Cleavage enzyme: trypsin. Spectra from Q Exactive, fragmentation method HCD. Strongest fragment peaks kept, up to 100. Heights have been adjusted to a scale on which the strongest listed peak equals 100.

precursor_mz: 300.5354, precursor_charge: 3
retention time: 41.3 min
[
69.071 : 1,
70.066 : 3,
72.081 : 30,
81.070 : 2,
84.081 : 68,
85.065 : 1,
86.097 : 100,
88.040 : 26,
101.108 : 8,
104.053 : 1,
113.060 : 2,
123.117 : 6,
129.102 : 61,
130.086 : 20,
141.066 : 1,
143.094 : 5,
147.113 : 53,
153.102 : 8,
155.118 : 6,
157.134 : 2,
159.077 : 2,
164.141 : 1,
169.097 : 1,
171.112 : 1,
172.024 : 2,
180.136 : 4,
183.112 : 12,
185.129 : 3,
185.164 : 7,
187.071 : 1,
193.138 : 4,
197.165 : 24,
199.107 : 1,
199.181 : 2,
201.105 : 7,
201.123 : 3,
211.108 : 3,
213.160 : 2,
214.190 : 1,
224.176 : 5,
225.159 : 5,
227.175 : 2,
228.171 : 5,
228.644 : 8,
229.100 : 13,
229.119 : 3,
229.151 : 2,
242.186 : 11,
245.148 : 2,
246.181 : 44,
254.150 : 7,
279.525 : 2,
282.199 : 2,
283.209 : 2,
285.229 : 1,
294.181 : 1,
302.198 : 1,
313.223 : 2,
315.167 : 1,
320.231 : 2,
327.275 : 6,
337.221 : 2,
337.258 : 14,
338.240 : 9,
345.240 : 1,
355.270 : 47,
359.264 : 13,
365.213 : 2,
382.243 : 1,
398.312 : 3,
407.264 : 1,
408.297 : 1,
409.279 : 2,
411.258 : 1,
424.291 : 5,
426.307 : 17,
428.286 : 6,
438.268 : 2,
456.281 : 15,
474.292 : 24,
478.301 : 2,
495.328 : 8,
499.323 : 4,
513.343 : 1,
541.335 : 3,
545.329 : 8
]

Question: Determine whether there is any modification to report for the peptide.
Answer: The answer is yes: formylation on S5.

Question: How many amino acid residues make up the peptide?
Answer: A total of 8 residues.

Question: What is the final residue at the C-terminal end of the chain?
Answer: K, that is, lysine.

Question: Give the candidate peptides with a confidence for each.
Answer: KLLAS[+27.9949]LVK (probable, 90%)

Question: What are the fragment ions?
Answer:
- 72.081: imm V
- 84.081: imm K-NH3
- 86.097: imm L/I
- 101.108: a1
- 129.102: y1-H2O
- 130.086: y1-NH3
- 147.113: y1
- 157.134: int LA-CO
- 159.077: int AS[+27.9949]-CO
- 180.136: y3(2+)
- 185.129: int LA
- 185.164: int LV-CO
- 187.071: int AS[+27.9949]
- 199.181: int LL-CO
- 201.123: int S[+27.9949]L-CO
- 211.108: int S[+27.9949]L-H2O
- 213.160: int LV
- 214.190: a2
- 224.176: b2-H2O
- 225.159: b2-NH3
- 227.175: int LL
- 228.171: y2-H2O
- 228.644: y4-H2O(2+)
- 229.119: int S[+27.9949]L
- 242.186: b2
- 246.181: y2
- 327.275: a3
- 337.258: b3-H2O
- 338.240: b3-NH3
- 355.270: b3
- 359.264: y3
- 398.312: a4
- 408.297: b4-H2O
- 409.279: b4-NH3
- 426.307: b4
- 456.281: y4-H2O
- 474.292: y4
- 541.335: b5
- 545.329: y5

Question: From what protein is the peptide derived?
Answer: Transcription intermediary factor 1-beta (TRIM28, Q13263), residues 254 to 261.